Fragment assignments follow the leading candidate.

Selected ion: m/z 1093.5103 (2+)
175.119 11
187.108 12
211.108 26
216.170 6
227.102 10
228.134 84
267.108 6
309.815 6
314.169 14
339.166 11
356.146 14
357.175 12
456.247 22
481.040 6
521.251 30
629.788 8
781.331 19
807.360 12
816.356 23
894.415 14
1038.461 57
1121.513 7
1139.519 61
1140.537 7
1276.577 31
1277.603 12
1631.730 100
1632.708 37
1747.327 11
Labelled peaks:
ion	m/z
y1 +R	175.119
y5	521.251
y7 +ME	781.331
y8 +I	894.415
y10 +GS	1038.461
y11 +T	1139.519
y12 +H	1276.577
y15 +PEE	1631.730
y15^2+	816.356
b2 +VQ	228.134
b4 +ID	456.247
y11-H2O	1121.513
y12-H2O^2+	629.788
y15-H2O^2+	807.360
b2-NH3	211.108
int PE	227.102
int EH	267.108
int PEE	356.146
int QID	357.175
Rank 1: VQIDVPEEHTGSIMESMGAR
Match confidence: 0.99
Close rivals: -
Theoretical neutral mass: 2185.0144 Da; Mass error: -3.8 ppm; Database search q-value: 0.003; From protein: Large ribosomal subunit assembly factor BipA (typA, A0A0B6AM43); Location: 405-424; Species: Priestia megaterium; Precursor neutral mass: 2185.006 Da; Order not shown by the fragments: V1-Q2, I3-D4, P6-E8, G11-S12, M14-E15, S16-A19

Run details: Species: Priestia megaterium NBRC 15308 = ATCC 14581. The sample: strain: NBRC 15308 (ATCC 14581). Protease: trypsin. Measured on Q Exactive.